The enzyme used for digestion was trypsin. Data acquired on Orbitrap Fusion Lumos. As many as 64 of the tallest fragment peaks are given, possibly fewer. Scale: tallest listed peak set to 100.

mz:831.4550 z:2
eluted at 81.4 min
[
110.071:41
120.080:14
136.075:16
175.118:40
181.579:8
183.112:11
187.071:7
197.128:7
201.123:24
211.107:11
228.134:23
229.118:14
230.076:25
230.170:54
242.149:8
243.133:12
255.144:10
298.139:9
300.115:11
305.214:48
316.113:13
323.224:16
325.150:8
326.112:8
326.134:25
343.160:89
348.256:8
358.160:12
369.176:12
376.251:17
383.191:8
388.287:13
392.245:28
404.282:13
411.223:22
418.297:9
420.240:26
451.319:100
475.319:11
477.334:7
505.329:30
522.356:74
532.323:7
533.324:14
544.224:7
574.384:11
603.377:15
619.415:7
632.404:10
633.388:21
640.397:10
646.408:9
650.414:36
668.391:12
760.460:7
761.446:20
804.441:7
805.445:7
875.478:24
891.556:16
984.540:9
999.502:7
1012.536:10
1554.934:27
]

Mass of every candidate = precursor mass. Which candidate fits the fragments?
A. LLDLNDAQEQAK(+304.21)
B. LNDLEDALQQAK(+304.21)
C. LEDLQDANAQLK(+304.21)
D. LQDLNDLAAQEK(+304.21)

The answer is B. Matched b and y ions: 3 for A, 6 for B, 3 for C and 2 for D.

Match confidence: 0.99
Ions assigned:
211.107	b2-NH3
228.134	b2
305.214	tag ion
316.113	int(EDA)
325.150	b3-H2O
326.134	b3-NH3
343.160	b3
358.160	int(DLE)
451.319	y1
505.329	y2-NH3
522.356	y2
632.404	y3-H2O
633.388	y3-NH3
650.414	y3
760.460	y4-H2O
761.446	y4-NH3
891.556	y5